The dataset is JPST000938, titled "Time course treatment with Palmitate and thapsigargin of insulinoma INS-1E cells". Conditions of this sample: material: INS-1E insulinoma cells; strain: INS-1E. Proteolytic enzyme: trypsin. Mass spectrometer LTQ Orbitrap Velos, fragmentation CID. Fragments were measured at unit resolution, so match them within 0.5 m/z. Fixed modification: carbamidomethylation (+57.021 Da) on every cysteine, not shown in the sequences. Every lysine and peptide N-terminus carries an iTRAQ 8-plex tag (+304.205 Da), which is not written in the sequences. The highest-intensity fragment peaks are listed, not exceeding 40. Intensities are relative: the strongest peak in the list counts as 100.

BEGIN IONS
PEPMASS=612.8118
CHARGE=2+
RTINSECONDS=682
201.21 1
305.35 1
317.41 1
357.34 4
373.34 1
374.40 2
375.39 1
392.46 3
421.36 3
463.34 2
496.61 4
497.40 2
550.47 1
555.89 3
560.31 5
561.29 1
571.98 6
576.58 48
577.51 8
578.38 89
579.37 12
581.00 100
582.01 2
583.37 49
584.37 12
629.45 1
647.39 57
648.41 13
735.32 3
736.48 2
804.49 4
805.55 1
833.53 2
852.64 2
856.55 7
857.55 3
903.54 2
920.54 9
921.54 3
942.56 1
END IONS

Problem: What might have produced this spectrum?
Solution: SADPEVM(ox)R (confidence 99%)

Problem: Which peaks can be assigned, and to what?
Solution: b1 392.46 | y3 421.36 | b2 463.34 | b3-H2O 560.31 | b3-H2O+i 561.29 | b3 578.38 | b3+i 579.37 | y5 647.39 | y5+i 648.41 | b5 804.49 | b5+i 805.55 | b6 903.54